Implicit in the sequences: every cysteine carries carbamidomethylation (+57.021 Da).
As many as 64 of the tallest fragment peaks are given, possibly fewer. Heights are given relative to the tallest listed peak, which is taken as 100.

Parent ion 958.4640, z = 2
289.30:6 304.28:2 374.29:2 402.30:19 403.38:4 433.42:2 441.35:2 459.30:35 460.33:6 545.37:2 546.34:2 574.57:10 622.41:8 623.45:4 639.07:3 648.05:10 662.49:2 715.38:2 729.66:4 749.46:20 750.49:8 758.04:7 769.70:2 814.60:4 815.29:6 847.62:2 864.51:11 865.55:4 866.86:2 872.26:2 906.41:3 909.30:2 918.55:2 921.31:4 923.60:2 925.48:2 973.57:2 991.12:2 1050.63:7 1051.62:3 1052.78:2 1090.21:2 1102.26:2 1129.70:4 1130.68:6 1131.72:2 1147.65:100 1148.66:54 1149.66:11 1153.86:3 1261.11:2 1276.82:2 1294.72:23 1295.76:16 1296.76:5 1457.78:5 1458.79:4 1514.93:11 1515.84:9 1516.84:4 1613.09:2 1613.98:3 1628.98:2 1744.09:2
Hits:
#1 (+27.99)-FLLGYFPWDSTKEER, 90%
Modifications: formylation on the N-terminus; Calculated monoisotopic mass: 1914.9152 Da; Mass error: -0.9 ppm; Intensity explained: 84%; Backbone bonds with an ion: 10 of 14; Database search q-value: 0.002; Protein match: TBC1 domain family member 15 (TBC1D15, Q8TC07); Protein's organism: Homo sapiens; Stretches of unproven order: F1-L2, T11-E13, E14-R15
Identified fragments: y2 304.28, y5 662.49, y6 749.46, y7 864.51, y8 1050.63, y9 1147.65, y9^2+ 574.57, y10 1294.72, y10^2+ 648.05, y11 1457.78, y11^2+ 729.66, y12 1514.93, y12^2+ 758.04, y13^2+ 814.60, b2 289.30, b3 402.30, b4 459.30, b5 622.41, y9-18 1129.70, y9-17 1130.68, y10-18^2+ 639.07, b4-18 441.35, a3 374.29, b3 13C 403.38, b4 13C 460.33, b5 13C 623.45, y6 13C 750.49, y7 13C 865.55, y8 13C 1051.62, y9-17 13C 1131.72, y9 13C 1148.66, y10 13C 1295.76, y11 13C 1458.79, y12 13C 1515.84

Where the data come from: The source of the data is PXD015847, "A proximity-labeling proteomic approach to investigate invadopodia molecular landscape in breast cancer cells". The specimen is from Homo sapiens. Sample details: strain: MDA-MB-231; material: cells; extract: avidin pulldown of biotinylated proteins. Digest: trypsin. The mass spectrometer used for acquisition was LTQ Orbitrap Velos. The fragment scans are low resolution (about ±0.5 m/z).